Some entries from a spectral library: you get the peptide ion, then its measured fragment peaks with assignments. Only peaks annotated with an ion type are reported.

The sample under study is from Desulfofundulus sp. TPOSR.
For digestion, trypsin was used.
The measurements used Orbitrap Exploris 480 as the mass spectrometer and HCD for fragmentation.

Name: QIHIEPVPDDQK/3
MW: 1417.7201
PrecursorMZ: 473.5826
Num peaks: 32
102.0554 4 imm(E)
110.0720 9 imm(H)
129.1026 20 y1-H2O
130.0866 4 y1-NH3
147.1133 18 y1
169.1342 10 internal PV-CO
197.1301 5 internal PV
227.1044 10 internal EP
251.1529 4 internal IH
257.1626 7 y2-H2O
258.1445 14 y2-NH3
275.1729 11 y2
301.6440 23 y5²⁺
311.1720 5 b5²⁺
328.1148 14 internal PDD
350.6935 36 b6-H2O²⁺
359.6989 17 b6²⁺
361.2003 8 b3-H2O
362.1850 12 b3-NH3
379.2105 11 b3
390.2000 11 y3
475.2681 8 b4-NH3
477.2475 6 internal HIEP
492.2970 4 b4
505.2281 12 y4
584.2697 6 y5-H2O
602.2800 100 y5
604.3108 20 b5-NH3
621.3359 28 b5
701.3550 13 y6
718.3890 14 b6
800.4294 4 b7-NH3
ID confidence: 99%

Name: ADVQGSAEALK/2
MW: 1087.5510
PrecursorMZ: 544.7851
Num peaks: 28
101.0714 10 imm(Q)
129.1025 10 y1-H2O
130.0863 5 y1-NH3
147.1133 12 y1
159.0776 7 a2
186.0878 2 internal QG
187.0723 17 b2
187.1074 9 internal DV-CO
215.1030 4 internal DV
228.1352 15 internal VQ
258.1461 7 a3
260.1987 8 y2
268.1291 2 b3-H2O
272.1257 2 internal AEA
285.1551 4 internal VQG
286.1409 14 b3
331.2339 10 y3
343.1607 3 internal DVQ
393.2123 14 y8-H2O²⁺
402.2188 7 y8²⁺
460.2786 6 y4
531.3149 7 y5
618.3459 11 y6
675.3698 100 y7
785.4163 9 y8-H2O
786.4034 43 y8-NH3
803.4290 40 y8
902.5032 9 y9
ID confidence: 99%

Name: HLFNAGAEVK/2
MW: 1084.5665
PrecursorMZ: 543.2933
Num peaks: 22
102.0553 15 imm(E)
110.0717 100 imm(H)
120.0812 20 imm(F)
129.1029 49 y1-H2O
130.0869 19 y1-NH3
147.1134 34 y1
223.1564 72 a2
246.1828 29 y2
251.1515 75 b2
283.1458 10 b5-H2O²⁺
380.2099 16 b3-H2O
503.2822 14 y5
574.3226 11 y6
640.3270 10 b6
683.3626 12 a7
688.3639 17 y7
711.3583 21 b7
812.4122 7 a8
835.4344 89 y8
840.4056 41 b8
939.4816 10 b9
948.5233 42 y9
ID confidence: 99%

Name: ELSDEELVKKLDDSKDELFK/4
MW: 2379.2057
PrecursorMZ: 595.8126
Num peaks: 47
102.0552 13 a1
120.0812 7 imm(F)
129.1027 36 y1-H2O
130.0867 11 y1-NH3
147.1132 18 y1
173.1293 6 internal LS-CO
175.0721 10 internal SD-CO
201.1240 4 internal LS
203.0671 19 internal SD
215.1398 52 a2
217.0829 4 internal DE-CO
225.1244 19 b2-H2O
243.1351 9 b2
245.0782 8 internal DE
259.0932 6 internal EE
294.1822 11 y2
312.1574 7 b3-H2O
332.1100 11 internal SDE
374.1208 7 internal DEE
407.2689 4 y3
433.7362 41 y7²⁺
461.1533 9 internal SDEE
491.2491 10 y8²⁺
535.2785 8 y18⁴⁺
535.5305 10 y18⁴⁺+i
536.3093 9 y4
559.9891 5 y14³⁺
574.2381 5 b5
603.0012 9 y15³⁺
605.3058 6 y10²⁺
646.0173 24 y16³⁺
651.3368 16 y5
669.3547 12 y11²⁺
684.3599 39 y17³⁺
713.3699 100 y18³⁺
733.4019 19 y12²⁺
748.8790 4 b13-H2O²⁺
782.9347 17 y13²⁺
839.4798 17 y14²⁺
866.4600 10 y7
895.4844 5 y15-NH3²⁺
904.0017 13 y15²⁺
922.9600 6 b16²⁺
968.5214 8 y16²⁺
981.4919 7 y8
1096.5206 7 y9
1209.6002 5 y10
ID confidence: 99%